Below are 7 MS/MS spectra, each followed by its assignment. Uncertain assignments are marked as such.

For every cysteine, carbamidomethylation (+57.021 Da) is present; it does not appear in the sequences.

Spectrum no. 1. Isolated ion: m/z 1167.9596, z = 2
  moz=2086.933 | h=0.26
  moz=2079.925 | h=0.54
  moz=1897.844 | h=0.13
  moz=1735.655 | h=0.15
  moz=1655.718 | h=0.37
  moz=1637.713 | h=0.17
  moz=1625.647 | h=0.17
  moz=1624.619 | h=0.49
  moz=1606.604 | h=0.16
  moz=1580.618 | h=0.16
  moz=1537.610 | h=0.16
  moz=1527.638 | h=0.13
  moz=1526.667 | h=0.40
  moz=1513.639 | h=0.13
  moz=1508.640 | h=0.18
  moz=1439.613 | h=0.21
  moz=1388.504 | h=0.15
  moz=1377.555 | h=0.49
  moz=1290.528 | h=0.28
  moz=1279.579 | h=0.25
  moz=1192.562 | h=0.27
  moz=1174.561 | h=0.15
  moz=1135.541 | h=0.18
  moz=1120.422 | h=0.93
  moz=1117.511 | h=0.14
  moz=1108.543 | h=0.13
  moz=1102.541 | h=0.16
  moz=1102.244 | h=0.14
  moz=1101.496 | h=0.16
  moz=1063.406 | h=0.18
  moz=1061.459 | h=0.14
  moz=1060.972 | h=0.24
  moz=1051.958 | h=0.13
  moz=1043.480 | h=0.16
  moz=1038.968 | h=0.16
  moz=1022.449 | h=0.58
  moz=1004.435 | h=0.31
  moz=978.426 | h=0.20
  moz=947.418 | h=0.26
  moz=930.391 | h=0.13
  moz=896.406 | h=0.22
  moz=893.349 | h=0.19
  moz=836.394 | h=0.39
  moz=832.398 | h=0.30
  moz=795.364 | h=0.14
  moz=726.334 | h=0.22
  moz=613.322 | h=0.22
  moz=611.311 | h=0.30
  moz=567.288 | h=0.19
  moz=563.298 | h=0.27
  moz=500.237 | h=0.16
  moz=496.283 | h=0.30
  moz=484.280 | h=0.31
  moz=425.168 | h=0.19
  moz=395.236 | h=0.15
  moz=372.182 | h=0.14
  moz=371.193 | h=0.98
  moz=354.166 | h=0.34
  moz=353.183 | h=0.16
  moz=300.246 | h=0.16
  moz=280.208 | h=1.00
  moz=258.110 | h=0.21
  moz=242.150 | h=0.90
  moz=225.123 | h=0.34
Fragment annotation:
- y2 +VR[+6.0201], 280.208
- y3 +D, 395.236
- y4 +T, 496.283
- y5 +D, 611.311
- y6 +D, 726.334
- y7 +S[+79.9663], 893.349
- y12, 1388.504
- b2 +LQ, 242.150
- b3 +E, 371.193
- b4 +L, 484.280
- b5 +E, 613.322
- b8 +SCS, 947.418
- b9 +G, 1004.435
- b10 +L, 1117.511
- b11 +G, 1174.561
- y7-H3PO4, 795.364
- y8-H3PO4, 896.406
- y9-H3PO4, 1063.406
- y10-H3PO4, 1120.422
- y12-H3PO4, 1290.528
- y13-H3PO4, 1377.555
- y14-H3PO4, 1537.610
- y15-H3PO4, 1624.619
- b2-NH3, 225.123
- b3-H2O, 353.183
- b3-NH3, 354.166
- b8-NH3, 930.391
- internal QE, 258.110
- internal QELE, 500.237
Candidate sequences:
  LQELESCSGLGS[+79.9663]TS[+79.9663]DDTDVR[+6.0201]	95%
Modified residues: phosphorylation on S12, phosphorylation on S14 and a heavy SILAC label on R20
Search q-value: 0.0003

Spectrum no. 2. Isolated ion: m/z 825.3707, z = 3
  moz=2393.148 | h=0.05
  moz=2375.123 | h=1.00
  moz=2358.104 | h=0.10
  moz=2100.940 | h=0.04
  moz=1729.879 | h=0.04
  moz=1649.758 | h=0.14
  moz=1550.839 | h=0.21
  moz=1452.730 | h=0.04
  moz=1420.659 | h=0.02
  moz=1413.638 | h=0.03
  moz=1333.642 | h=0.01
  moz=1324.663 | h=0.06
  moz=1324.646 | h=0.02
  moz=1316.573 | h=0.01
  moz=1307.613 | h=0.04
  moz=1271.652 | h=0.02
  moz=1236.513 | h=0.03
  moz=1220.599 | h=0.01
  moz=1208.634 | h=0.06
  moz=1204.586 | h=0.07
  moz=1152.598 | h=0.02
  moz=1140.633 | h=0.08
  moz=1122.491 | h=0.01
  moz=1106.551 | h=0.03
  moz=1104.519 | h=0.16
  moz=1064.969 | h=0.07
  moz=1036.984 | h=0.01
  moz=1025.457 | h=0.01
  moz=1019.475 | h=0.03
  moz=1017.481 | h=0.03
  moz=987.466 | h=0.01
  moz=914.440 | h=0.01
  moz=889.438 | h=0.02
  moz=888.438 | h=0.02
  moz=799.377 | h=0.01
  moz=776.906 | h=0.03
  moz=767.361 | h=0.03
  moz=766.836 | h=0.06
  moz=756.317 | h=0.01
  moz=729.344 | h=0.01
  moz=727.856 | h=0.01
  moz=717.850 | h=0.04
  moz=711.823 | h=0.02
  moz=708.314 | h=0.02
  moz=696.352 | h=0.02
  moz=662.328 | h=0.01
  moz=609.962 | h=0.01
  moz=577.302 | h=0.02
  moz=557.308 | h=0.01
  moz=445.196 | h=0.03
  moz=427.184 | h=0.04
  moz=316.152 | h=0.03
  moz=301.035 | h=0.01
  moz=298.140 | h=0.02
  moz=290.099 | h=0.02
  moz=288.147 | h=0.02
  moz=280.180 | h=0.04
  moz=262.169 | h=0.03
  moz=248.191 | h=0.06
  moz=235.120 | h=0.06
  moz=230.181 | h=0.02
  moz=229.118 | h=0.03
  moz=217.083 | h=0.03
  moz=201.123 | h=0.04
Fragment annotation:
- y2 +PK[+4.0251], 248.191
- y9, 1140.633
- y14 2+, 914.440
- b3 +SSD, 290.099
- y2-H2O, 230.181
- y14-H3PO4, 1729.879
- y16-H3PO4 2+, 987.466
- b11-H3PO4, 1236.513
- b18-H3PO4 2+, 1064.969
Candidate sequences:
  SSDLEDNR[+6.0201]S[+79.9663]EDSVR[+6.0201]PWTCPK[+4.0251]	75%

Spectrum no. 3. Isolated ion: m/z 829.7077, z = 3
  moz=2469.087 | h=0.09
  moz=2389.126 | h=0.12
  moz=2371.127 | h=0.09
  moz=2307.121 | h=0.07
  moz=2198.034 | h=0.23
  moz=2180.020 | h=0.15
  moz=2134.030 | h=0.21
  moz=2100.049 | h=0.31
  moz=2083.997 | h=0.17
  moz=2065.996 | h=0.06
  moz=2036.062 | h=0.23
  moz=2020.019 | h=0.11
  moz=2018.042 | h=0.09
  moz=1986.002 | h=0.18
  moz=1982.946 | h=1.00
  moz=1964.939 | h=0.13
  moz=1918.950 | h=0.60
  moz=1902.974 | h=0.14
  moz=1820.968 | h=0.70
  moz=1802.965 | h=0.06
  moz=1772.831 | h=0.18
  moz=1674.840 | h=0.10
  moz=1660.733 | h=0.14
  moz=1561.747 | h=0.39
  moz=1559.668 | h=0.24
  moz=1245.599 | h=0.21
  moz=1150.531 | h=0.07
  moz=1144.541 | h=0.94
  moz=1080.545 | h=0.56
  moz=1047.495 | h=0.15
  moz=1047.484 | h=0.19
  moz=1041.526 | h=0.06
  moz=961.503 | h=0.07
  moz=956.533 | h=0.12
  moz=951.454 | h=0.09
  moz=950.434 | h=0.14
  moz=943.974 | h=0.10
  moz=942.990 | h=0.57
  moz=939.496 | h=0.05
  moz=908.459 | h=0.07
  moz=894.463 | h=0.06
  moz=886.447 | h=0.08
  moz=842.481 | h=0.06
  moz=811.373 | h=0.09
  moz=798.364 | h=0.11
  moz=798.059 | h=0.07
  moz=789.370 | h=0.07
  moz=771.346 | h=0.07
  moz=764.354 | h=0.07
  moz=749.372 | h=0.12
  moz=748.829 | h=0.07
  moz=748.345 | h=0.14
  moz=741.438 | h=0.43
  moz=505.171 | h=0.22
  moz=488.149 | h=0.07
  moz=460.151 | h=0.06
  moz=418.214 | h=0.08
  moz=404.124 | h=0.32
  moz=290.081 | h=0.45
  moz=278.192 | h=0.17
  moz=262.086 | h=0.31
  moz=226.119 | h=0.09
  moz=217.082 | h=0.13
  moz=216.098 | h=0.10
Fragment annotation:
- y8, 950.434
- y9 +P, 1047.484
- y10 +P, 1144.541
- y17, 1982.946
- y18 +T, 2083.997
- y19 +N, 2198.034
- b2 +CE, 290.081
- b3 +N, 404.124
- b4 +T, 505.171
- y6-H2O, 748.345
- y10-CH4SO, 1080.545
- y14-H3PO4, 1561.747
- y15-H3PO4, 1674.840
- y16-H3PO4 2+, 894.463
- y17-CH4SO, 1918.950
- y17-H2O, 1964.939
- y17-H3PO4 2+, 942.990
- y18-H3PO4, 1986.002
- y18-H2O, 2065.996
- y19-H3PO4, 2100.049
- y19-CH4SO, 2134.030
- y19-H2O, 2180.020
- b4-NH3, 488.149
- b7-NH3, 811.373
- b11-H3PO4, 1245.599
- a2, 262.086
- internal NT, 216.098
Candidate sequences:
  CENTPLIGR[+6.0201]ES[+79.9663]PPPSYTSSM[+15.9949]R[+6.0201]	90%
Modified residues: a heavy SILAC label on R9, phosphorylation on S11, oxidation on M20 and a heavy SILAC label on R21
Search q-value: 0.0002

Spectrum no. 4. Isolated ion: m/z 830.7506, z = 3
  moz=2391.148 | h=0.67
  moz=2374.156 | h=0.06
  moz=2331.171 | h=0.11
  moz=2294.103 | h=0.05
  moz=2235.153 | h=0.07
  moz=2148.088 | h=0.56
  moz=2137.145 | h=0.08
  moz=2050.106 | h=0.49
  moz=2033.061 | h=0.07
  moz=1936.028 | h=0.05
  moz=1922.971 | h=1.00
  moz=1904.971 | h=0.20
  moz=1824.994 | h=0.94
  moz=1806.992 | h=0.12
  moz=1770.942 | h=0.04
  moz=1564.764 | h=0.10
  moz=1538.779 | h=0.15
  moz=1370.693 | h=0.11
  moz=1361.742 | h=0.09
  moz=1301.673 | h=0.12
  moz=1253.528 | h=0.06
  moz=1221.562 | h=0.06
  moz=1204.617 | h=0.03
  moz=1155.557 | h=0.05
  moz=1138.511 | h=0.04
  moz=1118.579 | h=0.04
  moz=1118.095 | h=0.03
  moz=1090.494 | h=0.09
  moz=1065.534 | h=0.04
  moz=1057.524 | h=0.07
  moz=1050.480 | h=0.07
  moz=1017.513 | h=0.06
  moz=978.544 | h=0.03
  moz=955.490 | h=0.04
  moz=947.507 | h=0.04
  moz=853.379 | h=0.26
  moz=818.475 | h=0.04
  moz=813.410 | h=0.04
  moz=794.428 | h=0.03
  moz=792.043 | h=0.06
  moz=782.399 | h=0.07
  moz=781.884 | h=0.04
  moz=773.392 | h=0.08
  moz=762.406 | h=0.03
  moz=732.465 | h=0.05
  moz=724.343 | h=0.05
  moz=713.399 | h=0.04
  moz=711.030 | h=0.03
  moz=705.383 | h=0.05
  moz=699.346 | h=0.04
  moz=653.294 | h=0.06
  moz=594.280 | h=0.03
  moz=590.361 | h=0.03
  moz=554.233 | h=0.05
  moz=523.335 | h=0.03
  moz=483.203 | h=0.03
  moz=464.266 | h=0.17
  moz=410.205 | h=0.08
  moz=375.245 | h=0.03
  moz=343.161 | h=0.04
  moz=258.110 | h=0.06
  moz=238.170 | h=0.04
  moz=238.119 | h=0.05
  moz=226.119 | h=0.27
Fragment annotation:
- y2 +SK[+4.0251], 238.170
- y4 +PE, 464.266
- y12 2+, 762.406
- y16, 1922.971
- y18 +PQ, 2148.088
- b4, 343.161
- y16-H3PO4, 1824.994
- y16-H2O, 1904.971
- y17-NH3 2+, 1017.513
- y18-H3PO4, 2050.106
- y18-H2O 2+, 1065.534
- y19-H3PO4, 2137.145
- b3-H2O, 238.119
- internal PQ, 226.119
- internal PSPQ, 410.205
Candidate sequences:
  ASPSPQPSSQPLQIHR[+6.0201]QT[+79.9663]PESK[+4.0251]	85%
Modified residues: a heavy SILAC label on R16, phosphorylation on T18 and a SILAC label on K22
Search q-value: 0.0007

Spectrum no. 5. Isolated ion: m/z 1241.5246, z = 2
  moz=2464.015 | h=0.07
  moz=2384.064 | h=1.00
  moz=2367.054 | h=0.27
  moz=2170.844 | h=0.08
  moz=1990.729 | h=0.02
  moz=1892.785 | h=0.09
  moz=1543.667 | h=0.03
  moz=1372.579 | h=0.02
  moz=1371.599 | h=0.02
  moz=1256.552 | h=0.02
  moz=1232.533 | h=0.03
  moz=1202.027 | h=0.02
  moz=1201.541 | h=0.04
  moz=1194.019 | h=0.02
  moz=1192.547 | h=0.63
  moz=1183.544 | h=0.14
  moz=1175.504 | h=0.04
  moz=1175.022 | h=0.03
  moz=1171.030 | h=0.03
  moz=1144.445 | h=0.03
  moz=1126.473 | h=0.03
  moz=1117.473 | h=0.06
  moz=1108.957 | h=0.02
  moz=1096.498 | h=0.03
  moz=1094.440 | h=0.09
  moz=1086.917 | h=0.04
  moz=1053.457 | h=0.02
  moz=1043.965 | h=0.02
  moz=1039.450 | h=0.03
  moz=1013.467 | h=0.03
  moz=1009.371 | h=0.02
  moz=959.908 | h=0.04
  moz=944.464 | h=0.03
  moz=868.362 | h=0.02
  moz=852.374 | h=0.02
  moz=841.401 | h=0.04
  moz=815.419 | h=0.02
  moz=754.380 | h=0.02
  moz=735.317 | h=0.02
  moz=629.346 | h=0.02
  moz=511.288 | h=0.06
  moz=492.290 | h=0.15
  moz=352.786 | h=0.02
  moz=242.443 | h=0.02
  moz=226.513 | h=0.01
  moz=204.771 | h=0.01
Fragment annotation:
- y6, 754.380
- y7 +S, 841.401
- y12, 1371.599
- y17, 1990.729
- b4, 492.290
- b5 +H, 629.346
- b7 +GE, 815.419
- b8 +E, 944.464
- y17-H3PO4, 1892.785
- b9-H3PO4, 1013.467
- b9-NH3, 1094.440
- b11-H3PO4, 1256.552
- b14-H3PO4, 1543.667
- b18-H3PO4 2+, 959.908
- b20-H3PO4 2+, 1117.473
- precursor-H3PO4 2+, 1192.547
- precursor-H2O 2+, 1232.533
Candidate sequences:
  TR[+6.0201]LDHGEES[+79.9663]NESAESSSNWEK[+4.0251]	98%
Modified residues: a heavy SILAC label on R2, phosphorylation on S9 and a SILAC label on K21
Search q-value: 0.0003

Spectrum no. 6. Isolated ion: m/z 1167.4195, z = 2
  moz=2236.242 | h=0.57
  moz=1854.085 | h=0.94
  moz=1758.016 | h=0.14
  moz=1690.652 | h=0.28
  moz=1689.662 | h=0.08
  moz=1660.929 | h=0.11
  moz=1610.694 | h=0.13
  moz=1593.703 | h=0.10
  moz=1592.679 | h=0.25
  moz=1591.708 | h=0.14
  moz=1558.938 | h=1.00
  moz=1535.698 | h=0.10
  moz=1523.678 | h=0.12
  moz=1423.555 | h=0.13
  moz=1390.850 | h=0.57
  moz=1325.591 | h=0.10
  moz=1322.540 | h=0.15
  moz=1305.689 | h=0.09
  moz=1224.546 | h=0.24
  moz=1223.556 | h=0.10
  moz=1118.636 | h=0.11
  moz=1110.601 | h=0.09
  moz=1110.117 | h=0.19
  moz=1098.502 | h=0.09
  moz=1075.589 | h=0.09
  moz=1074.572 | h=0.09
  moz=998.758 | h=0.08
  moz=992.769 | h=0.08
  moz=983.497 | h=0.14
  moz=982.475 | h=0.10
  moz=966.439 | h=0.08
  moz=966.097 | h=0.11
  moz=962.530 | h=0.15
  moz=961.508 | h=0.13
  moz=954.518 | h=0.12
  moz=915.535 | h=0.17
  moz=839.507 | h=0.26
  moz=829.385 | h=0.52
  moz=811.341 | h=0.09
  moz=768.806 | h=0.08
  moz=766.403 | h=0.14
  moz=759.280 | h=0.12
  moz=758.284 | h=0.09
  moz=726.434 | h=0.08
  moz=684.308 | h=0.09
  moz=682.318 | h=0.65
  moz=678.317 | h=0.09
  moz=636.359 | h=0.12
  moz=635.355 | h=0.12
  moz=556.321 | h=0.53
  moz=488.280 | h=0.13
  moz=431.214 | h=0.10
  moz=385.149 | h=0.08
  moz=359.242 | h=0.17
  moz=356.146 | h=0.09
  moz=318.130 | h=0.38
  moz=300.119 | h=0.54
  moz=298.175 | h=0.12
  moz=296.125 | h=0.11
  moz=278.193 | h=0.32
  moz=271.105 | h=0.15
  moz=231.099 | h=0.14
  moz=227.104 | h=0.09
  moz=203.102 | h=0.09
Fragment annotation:
- y3 +ALR, 359.242
- y4 +E, 488.280
- y5 +F, 635.355
- y6 +M, 766.403
- b3 +STE, 318.130
- b4 +I, 431.214
- y8-H3PO4, 982.475
- b3-H2O, 300.119
Candidate sequences:
  STEISS[+79.9663]ETGS[+79.9663]DFS[+79.9663]MFEALR	20%
  STEIS[+79.9663]S[+79.9663]ETGSDFS[+79.9663]MFEALR	15%
  STEISS[+79.9663]ET[+79.9663]GSDFS[+79.9663]MFEALR	15%
  STEIS[+79.9663]SET[+79.9663]GSDFS[+79.9663]MFEALR	10%

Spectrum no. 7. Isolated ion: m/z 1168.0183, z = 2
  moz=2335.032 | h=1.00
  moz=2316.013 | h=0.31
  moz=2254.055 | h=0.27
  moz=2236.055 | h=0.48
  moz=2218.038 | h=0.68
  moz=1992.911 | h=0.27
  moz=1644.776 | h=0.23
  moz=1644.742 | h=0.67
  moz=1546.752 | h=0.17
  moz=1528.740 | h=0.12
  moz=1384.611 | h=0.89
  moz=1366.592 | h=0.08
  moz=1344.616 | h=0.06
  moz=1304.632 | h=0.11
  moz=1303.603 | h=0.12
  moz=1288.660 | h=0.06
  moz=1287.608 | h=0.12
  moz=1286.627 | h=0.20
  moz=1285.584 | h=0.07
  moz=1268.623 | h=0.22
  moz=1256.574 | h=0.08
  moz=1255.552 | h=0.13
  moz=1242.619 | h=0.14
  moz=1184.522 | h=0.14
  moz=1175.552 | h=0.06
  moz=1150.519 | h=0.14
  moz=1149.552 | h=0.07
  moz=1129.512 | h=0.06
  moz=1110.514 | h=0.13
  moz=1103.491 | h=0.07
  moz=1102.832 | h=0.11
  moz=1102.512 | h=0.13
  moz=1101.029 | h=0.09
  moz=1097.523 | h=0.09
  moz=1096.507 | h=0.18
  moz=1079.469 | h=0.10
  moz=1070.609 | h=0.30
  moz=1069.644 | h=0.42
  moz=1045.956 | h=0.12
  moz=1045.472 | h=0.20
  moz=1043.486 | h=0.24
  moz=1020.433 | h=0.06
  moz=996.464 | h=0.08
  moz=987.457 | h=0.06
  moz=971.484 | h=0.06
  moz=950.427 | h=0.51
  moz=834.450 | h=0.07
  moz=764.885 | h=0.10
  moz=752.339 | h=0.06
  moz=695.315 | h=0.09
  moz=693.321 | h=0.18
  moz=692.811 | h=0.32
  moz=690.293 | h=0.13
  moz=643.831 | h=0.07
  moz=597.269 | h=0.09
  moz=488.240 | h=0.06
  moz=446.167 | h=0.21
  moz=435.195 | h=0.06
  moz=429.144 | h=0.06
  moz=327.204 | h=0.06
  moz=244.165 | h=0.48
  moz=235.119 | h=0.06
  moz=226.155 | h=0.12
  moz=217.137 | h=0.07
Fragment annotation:
- y2 +PK, 244.165
- y5 +ATT[+79.9663], 597.269
- y8 +PQQ, 950.427
- y9 +E, 1079.469
- y10 +A, 1150.519
- y14, 1644.742
- y18 2+, 1045.472
- b4, 488.240
- b6 +SD, 690.293
- b10, 1184.522
- b11 +A, 1255.552
- b12 +E, 1384.611
- b12 2+, 692.811
- b18 2+, 1045.956
- y2-H2O, 226.155
- y3-H3PO4, 327.204
- y12-H3PO4, 1286.627
- y12-H3PO4 2+, 643.831
- y14-H3PO4, 1546.752
- y18-H3PO4 2+, 996.464
- b12-H2O, 1366.592
- b18-H3PO4, 1992.911
- a2, 217.137
- internal PH, 235.119
- internal WGSD, 446.167
- internal PYPHAE, 695.315
Candidate sequences:
  MLWGSDPYPHAEPQQATT[+79.9663]PK via the M+1 peak	95%
Modified residues: phosphorylation on T18

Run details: Sample: Homo sapiens. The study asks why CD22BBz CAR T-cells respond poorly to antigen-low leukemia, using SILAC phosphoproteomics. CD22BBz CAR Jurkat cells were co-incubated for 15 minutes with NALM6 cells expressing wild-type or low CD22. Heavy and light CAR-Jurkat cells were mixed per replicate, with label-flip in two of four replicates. Proteolysis was carried out with trypsin. The measurements were made on Q Exactive HF-X. Where isotope peaks gave a fragment's charge, it was converted to its singly charged m/z.